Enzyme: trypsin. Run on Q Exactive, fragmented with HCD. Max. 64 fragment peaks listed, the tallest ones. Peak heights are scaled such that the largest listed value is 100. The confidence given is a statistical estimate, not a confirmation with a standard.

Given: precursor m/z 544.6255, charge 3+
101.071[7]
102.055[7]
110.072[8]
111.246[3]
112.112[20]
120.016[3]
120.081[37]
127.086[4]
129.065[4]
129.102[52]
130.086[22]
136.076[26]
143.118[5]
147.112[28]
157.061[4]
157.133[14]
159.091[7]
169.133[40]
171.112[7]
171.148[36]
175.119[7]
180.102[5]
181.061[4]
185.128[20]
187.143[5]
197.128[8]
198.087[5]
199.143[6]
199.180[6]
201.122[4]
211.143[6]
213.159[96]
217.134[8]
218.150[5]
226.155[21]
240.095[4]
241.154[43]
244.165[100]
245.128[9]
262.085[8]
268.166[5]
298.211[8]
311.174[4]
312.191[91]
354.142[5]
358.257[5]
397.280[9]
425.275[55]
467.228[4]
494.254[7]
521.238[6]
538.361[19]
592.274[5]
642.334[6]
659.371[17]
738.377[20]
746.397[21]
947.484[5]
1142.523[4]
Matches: {"[Delta:H(2)C(2)]-TIALIM[Oxidation]NSSGSTGLPK": "85%"}
Calculated mass: 1630.8600 Da; Precursor mass error: -3.3 ppm; Backbone bonds with an ion: 9 of 15; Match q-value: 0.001; Precursor neutral mass: 1630.855 Da
What each peak is:
* 129.102 = y1-H2O
* 130.086 = y1-NH3
* 143.118 = int. GL-CO
* 147.112 = y1
* 157.133 = int. IA-CO
* 171.112 = int. GL
* 185.128 = int. IA
* 211.143 = int. LP
* 213.159 = a2
* 226.155 = y2-H2O
* 241.154 = b2
* 244.165 = y2
* 262.085 = int. M[Oxidation]N
* 268.166 = int. GLP
* 298.211 = int. IAL
* 312.191 = b3
* 397.280 = a4
* 425.275 = b4
* 538.361 = b5
* 659.371 = y7
* 746.397 = y8
* 947.484 = y10